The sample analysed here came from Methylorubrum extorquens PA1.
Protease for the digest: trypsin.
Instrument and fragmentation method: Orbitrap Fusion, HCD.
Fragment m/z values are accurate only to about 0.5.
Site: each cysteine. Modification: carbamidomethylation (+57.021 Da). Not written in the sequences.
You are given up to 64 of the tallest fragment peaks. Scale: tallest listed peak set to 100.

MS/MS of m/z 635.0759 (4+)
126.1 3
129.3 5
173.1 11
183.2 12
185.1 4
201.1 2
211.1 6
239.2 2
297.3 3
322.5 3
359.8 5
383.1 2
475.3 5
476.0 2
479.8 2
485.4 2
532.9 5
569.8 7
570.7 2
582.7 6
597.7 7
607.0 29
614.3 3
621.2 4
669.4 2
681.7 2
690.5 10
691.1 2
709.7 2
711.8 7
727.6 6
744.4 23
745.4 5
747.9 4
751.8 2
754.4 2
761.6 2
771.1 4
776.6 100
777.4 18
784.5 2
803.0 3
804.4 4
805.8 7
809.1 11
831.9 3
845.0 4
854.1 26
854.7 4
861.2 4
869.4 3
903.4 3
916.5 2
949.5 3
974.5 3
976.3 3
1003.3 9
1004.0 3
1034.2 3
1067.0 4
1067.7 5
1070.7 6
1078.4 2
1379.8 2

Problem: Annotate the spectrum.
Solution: 183.2 (a2+) | 211.1 (b2+) | 359.8 (b7++) | 475.3 (y7++) | 690.5 (y10++ or a7+) | 744.4 (y18+++) | 747.9 (y11++) | 776.6 (y19+++) | 809.1 (y20+++) | 854.1 (y13++) | 949.5 (y7+) | 974.5 (y15++) | 1003.3 (y16++) | 1067.0 (y17++) | 1379.8 (y10+)

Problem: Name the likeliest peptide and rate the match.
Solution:
1. LPPPKGQLPDDWEDREQTLFR, probability 99%